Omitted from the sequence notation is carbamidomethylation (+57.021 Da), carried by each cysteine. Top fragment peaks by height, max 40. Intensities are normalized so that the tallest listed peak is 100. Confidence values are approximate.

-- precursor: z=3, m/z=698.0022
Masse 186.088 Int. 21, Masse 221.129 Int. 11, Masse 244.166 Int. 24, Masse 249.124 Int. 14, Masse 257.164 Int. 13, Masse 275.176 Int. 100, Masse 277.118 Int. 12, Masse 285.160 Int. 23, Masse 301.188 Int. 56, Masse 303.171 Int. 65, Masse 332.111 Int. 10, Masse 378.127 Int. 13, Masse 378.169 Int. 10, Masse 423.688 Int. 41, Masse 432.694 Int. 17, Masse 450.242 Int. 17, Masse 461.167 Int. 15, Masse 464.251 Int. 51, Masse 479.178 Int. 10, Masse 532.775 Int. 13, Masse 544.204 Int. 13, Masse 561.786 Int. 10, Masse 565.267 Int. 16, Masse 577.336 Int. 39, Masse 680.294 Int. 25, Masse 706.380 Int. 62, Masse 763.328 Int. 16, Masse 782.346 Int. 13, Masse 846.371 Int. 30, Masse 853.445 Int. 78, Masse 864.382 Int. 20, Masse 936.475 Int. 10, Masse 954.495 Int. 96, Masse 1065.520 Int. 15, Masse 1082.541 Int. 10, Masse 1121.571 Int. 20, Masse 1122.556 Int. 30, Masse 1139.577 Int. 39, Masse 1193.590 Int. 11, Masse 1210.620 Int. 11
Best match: (ac)-IFFDDTTAGQTFELYGPK
Confidence: 85%
Next best: none
PTMs: acetylation on the N-terminus
Theoretical neutral mass: 2090.9837 Da
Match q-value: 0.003
From protein: Protein-lysine N-methyltransferase EFM5 (EFM5, A0A9N8RAT5)
Protein positions: 244-261
Organism: Gibberella zeae
Measured neutral mass: 2090.985 Da
Order not fixed by the main ion series: I1-F2, G9-Q10, P17-K18
Assigned peaks:
244.17,y2+
301.19,y3+
464.25,y4+
577.34,y5+
706.38,y6+
853.45,y7+
954.50,y8+
1139.58,y10+
1210.62,y11+
303.17,b2+
450.24,b3+
565.27,b4+
680.29,b5+
1065.52,y9-NH3+
532.78,y9-H2O++
1121.57,y10-H2O+
1122.56,y10-NH3+
1193.59,y11-NH3+
285.16,b2-H2O+
763.33,b6-H2O+
864.38,b7-H2O+
275.18,a2+
186.09,int GQ
221.13,int TF-CO
249.12,int TF
277.12,int FE
332.11,int DDT
378.17,int TFE
479.18,int FDDT

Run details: Material from Fusarium graminearum was analysed. The sample: extract: stress granule-enriched fraction. The peptides result from digestion with trypsin. Measured on Q Exactive.